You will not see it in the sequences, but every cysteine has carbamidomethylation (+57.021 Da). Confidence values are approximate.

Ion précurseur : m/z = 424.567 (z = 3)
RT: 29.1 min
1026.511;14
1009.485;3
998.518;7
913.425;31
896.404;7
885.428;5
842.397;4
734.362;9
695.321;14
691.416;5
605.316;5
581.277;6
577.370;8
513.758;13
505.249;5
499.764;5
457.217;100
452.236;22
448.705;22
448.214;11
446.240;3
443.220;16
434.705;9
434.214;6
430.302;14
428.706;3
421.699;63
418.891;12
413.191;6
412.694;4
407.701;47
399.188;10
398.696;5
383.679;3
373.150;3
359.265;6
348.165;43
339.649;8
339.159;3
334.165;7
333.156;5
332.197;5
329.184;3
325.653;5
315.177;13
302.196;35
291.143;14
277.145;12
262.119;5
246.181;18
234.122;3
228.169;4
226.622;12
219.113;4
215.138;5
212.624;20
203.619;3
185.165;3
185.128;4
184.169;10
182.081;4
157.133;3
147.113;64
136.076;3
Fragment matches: 147.113 -> y1, 246.181 -> y2, 359.265 -> y3, 430.302 -> y4, 577.370 -> y5, 691.416 -> y6, 315.177 -> b3, 452.236 -> b4, 226.622 -> b4^2, 581.277 -> b5, 291.143 -> b5^2, 695.321 -> b6, 348.165 -> b6^2, 842.397 -> b7, 421.699 -> b7^2, 913.425 -> b8, 457.217 -> b8^2, 1026.511 -> b9, 513.758 -> b9^2, 228.169 -> y2-H2O, 339.159 -> b6-H2O^2, 339.649 -> b6-NH3^2, 412.694 -> b7-H2O^2, 896.404 -> b8-NH3, 448.214 -> b8-H2O^2, 448.705 -> b8-NH3^2, 1009.485 -> b9-NH3, 505.249 -> b9-NH3^2, 885.428 -> a8, 998.518 -> a9, 418.891 -> precursor-NH3^3, 157.133 -> internal-AL-CO, 185.128 -> internal-AL, 219.113 -> internal-FA, 234.122 -> internal-NF-CO, 262.119 -> internal-NF, 332.197 -> internal-FAL, 333.156 -> internal-NFA, 446.240 -> internal-NFAL
Candidate peptides: {"GTRHENFALVK": "99%"}
PTMs: none
Elemental formula: C56H90N18O16
Backbone bonds with an ion: 8 of 10
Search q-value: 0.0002
Protein's organism: Ramazzottius varieornatus
Precursor neutral mass: 1270.679 Da

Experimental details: Species listed for the study: Ramazzottius varieornatus and Hypsibius exemplaris. Storage cells from 100 starved adults per replicate isolated in HBSS, filtered (35 µm), processed with iST kit (lysis, trypsin digestion); nanoLC C18 120 min gradient, Orbitrap Exploris 480 with FAIMS (CV -45/-60), DDA HCD. Recorded for this sample: material: storage cells; treatment: starved 48 h. Enzyme used for proteolysis: trypsin. Instrument used: Orbitrap Exploris 480. Fragmentation used: HCD.